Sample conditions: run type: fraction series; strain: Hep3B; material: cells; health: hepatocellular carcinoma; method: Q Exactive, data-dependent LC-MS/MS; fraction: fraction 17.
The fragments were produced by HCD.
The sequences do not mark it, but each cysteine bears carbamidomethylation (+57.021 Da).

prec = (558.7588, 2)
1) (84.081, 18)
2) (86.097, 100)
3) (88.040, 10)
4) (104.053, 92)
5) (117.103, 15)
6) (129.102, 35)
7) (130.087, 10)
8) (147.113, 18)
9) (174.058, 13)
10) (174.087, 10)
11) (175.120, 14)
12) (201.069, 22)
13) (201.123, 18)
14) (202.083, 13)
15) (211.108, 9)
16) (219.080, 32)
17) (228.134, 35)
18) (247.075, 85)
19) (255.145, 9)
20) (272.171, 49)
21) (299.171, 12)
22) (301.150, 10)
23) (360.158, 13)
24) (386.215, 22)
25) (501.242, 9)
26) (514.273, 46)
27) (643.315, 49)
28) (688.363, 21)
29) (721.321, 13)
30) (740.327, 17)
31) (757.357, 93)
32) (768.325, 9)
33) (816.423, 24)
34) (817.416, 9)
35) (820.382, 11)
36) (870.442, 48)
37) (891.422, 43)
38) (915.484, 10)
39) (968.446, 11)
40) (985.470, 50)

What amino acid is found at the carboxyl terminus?
R = arginine.

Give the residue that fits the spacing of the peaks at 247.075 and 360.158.
The observed gap, 113.083, agrees with the residue mass of leucine or isoleucine (L/I), 113.084.

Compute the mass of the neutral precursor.
With 1.00728 as the proton mass, (m/z − 1.00728) × 2 = 1115.503 Da.

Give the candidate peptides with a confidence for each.
1. MDLNEQNPR: confident

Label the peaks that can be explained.
imm L/I (86.097); y(6) (757.357); imm M (104.053); b(2) (247.075); y(8) (985.470); y(5) (643.315); y(2) (272.171); y(7) (870.442); y(4) (514.273); internal-LN (228.134); a(2) (219.080); y(3) (386.215); y(6)-NH3 (740.327); y(1) (175.120); b(3) (360.158); y(8)-NH3 (968.446); imm D (88.040); y(2)-NH3 (255.145)

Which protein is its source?
Serum paraoxonase/lactonase 3 (PON3, Q15166), residues 88 to 96.

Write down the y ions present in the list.
y1, y2, y3, y4, y5, y6, y7 and y8.

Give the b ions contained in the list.
b2 and b3.